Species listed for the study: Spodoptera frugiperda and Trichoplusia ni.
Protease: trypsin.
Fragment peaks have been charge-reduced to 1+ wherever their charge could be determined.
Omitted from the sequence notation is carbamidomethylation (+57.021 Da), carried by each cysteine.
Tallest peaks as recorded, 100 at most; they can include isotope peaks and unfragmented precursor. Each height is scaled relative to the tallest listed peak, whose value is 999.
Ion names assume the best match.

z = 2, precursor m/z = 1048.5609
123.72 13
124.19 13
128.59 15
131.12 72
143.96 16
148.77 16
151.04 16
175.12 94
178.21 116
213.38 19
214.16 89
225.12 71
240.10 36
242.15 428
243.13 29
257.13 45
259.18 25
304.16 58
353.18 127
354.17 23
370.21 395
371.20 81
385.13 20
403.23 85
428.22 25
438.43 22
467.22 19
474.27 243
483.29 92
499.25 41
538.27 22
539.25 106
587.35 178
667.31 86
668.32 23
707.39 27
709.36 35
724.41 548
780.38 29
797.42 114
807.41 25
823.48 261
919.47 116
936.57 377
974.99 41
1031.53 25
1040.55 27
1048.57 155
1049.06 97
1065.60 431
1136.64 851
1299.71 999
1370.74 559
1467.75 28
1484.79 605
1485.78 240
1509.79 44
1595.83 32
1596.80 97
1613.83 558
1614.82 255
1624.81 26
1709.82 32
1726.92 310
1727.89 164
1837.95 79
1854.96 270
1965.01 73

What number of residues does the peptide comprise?
The peptide has 18 residues.

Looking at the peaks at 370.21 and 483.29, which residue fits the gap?
The gap equals 113.08 and corresponds to leucine or isoleucine (L/I), which has a residue mass of 113.08.

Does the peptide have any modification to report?
No, nothing to report.

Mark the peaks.
175.12 = y1, 304.16 = y2, 403.23 = y3, 474.27 = y4, 587.35 = y5, 724.41 = y6, 823.48 = y7, 936.57 = y8, 1065.60 = y9, 1136.64 = y10, 1299.71 = y11, 1370.74 = y12, 1484.79 = y13, 1613.83 = y14, 807.41 = y14^2, 1726.92 = y15, 1854.96 = y16, 242.15 = b2, 370.21 = b3, 483.29 = b4, 797.42 = b7, 707.39 = y6-17, 1467.75 = y13-17, 1595.83 = y14-18, 1596.80 = y14-17, 1837.95 = y16-17, 919.47 = y16-17^2, 1965.01 = y17-18, 225.12 = b2-17, 353.18 = b3-17, 709.36 = b6-17, 780.38 = b7-17, 214.16 = a2, 1048.57 = parent^2, 243.13 = internal LE, 257.13 = internal QQ, 499.25 = internal QQLE

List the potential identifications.
1) IQQLENAYAELVHLAVER: very strong

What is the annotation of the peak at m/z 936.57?
Identity of m/z 936.57: y8 - the last 8 residues (LVHLAVER), charge 1+.

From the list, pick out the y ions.
y1, y2, y3, y4, y5, y6, y7, y8, y9, y10, y11, y12, y13, y14, y15 and y16.